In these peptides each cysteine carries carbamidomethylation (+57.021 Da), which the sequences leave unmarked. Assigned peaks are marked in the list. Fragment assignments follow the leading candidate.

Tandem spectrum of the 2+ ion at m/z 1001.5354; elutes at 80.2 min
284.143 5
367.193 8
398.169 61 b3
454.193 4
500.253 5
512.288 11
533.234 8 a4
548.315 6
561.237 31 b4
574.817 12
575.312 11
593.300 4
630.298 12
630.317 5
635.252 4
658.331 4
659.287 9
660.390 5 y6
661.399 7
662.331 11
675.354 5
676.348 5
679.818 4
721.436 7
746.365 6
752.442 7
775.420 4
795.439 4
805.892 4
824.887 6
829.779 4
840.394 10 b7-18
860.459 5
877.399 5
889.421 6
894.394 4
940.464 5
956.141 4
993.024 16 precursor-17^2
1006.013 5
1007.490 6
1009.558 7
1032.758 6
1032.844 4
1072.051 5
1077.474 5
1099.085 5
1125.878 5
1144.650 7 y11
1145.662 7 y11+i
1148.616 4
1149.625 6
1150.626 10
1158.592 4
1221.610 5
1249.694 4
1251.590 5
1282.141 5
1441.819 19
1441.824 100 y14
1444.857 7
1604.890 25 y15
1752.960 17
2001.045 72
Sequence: SYFYPSINGSLILSEALK (prob. 60%) or another sequence or form (prob. 40%)
Measured neutral mass: 2001.056 Da

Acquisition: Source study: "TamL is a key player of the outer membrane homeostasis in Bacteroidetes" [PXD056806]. organism=Flavobacterium johnsoniae. Sample conditions: medium: CYE medium. Proteolysis was carried out with trypsin. Instrument: timsTOF Pro.